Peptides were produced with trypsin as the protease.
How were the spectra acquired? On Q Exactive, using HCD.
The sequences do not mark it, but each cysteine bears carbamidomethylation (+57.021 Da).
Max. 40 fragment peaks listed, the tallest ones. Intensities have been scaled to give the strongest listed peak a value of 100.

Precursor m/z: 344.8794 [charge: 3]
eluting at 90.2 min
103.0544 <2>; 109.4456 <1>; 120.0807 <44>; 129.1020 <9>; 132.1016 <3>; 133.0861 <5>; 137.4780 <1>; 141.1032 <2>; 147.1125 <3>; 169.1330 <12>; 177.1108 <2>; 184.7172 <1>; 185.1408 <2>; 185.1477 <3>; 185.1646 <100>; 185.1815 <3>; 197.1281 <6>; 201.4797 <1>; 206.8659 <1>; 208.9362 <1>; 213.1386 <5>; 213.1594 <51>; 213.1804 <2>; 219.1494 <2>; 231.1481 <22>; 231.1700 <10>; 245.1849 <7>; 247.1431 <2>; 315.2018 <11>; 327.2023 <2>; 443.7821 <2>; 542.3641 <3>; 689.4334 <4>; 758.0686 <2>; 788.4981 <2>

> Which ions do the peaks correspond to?
147.1125 y1 +K
315.2018 y3 +PA
542.3641 y5 +VK
689.4334 y6 +F
788.4981 y7 +V
129.1020 y1-H2O
120.0807 imm F

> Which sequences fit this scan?
#1 FPVFVKPAK (0.98)